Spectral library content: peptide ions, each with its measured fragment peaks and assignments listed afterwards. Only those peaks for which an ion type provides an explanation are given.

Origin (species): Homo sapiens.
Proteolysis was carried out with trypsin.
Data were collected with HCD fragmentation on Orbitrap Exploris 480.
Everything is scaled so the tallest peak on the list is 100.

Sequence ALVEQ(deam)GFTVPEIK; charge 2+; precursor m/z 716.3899
120.081 : 52 <imm F>
129.102 : 26 <y1-H2O>
130.086 : 15 <y1-NH3>
147.113 : 24 <y1>
157.134 : 47 <a2>
173.129 : 14 <int(TV-CO)>
185.128 : 53 <b2>
197.129 : 9 <int(VP)>
201.124 : 21 <int(TV)>
227.103 : 9 <int(PE)>
229.119 : 24 <int(VE)>
260.197 : 21 <y2>
284.197 : 22 <b3>
413.240 : 9 <b4>
486.292 : 100 <y4>
585.361 : 10 <y5>
686.409 : 20 <y6>
833.476 : 13 <y7>
890.498 : 40 <y8>
1001.537 : 10 <y9-H2O>
1019.543 : 31 <y9>
1148.585 : 41 <y10>
Reliability: 99%

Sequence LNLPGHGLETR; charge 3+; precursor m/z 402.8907
175.119 : 32 <y1>
200.139 : 29 <a2>
211.108 : 12 <b2-NH3>
228.134 : 37 <b2>
276.167 : 20 <y2>
289.488 : 6 <y8(3+)>
356.691 : 36 <y6(2+)>
385.202 : 17 <y7(2+)>
424.722 : 9 <y8-H2O(2+)>
433.727 : 100 <y8(2+)>
490.269 : 23 <y9(2+)>
538.778 : 26 <y10-NH3(2+)>
575.315 : 34 <y5>
769.395 : 16 <y7>
866.448 : 37 <y8>
Reliability: 99%

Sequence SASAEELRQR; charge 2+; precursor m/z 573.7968
131.081 : 84 <a2>
159.076 : 64 <b2>
175.119 : 100 <y1>
228.098 : 20 <b3-H2O>
246.108 : 32 <b3>
288.119 : 12 <int(SAE)>
299.135 : 23 <b4-H2O>
303.178 : 13 <y2>
351.206 : 37 <y5(2+)>
442.252 : 15 <y3-NH3>
451.246 : 21 <y7(2+)>
486.250 : 17 <y8-NH3(2+)>
494.762 : 27 <y8(2+)>
530.280 : 22 <y9(2+)>
555.336 : 18 <y4-NH3>
564.791 : 79 <precursor-H2O(2+)>
684.379 : 32 <y5-NH3>
701.406 : 13 <y5>
813.419 : 56 <y6-NH3>
844.416 : 24 <b8>
884.457 : 26 <y7-NH3>
944.477 : 18 <a9>
971.490 : 62 <y8-NH3>
972.476 : 43 <b9>
988.513 : 15 <y8>
Reliability: 99%